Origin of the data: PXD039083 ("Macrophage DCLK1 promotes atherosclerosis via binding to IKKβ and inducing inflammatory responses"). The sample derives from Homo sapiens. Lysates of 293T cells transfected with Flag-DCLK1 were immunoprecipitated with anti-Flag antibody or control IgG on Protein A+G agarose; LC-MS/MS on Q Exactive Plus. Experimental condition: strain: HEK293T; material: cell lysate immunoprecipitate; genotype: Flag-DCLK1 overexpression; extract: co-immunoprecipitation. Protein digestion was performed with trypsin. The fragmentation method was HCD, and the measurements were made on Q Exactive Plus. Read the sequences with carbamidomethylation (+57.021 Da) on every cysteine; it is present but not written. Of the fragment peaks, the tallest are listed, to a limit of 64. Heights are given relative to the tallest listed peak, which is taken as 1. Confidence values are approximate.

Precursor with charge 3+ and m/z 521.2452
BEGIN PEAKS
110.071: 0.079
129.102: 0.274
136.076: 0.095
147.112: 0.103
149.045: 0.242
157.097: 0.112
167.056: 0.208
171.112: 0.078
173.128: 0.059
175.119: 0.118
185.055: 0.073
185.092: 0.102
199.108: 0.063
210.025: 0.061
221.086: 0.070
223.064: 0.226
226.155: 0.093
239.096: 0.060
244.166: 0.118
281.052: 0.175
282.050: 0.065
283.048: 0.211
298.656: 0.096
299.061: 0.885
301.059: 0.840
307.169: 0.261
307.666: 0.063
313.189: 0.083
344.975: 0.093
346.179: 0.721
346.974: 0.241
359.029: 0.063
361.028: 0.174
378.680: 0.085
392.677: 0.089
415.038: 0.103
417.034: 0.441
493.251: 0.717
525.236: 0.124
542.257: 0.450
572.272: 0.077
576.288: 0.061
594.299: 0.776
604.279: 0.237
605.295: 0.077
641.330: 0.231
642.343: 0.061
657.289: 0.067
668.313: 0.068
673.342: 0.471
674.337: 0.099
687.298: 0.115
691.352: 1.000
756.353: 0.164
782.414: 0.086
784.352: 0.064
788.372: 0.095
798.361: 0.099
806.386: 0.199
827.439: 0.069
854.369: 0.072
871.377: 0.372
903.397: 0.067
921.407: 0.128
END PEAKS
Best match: SPKDNVDDPTGNFR
Confidence: 99%
Other candidates: none in contention
Elemental formula: C65H100N20O25 | Precursor mass error: -2.0 ppm | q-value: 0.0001 | Source protein: Vesicular integral-membrane protein VIP36 (LMAN2, Q12907) | Taxon: Homo sapiens | Measured neutral mass: 1560.714 Da
Matched peaks: {"b3++": 157.097, "internal PT-CO": 171.112, "y1": 175.119, "b2": 185.092, "internal PT": 199.108, "internal PK": 226.155, "b3": 313.189, "y6++": 346.179, "b7++": 378.680, "y4": 493.251, "b5-NH3": 525.236, "b5": 542.257, "y5-H2O": 576.288, "y5": 594.299, "b6": 641.330, "y6-H2O": 673.342, "y6": 691.352, "b7": 756.353, "y7-H2O": 788.372, "y7": 806.386, "b8": 871.377, "y8-H2O": 903.397, "y8": 921.407}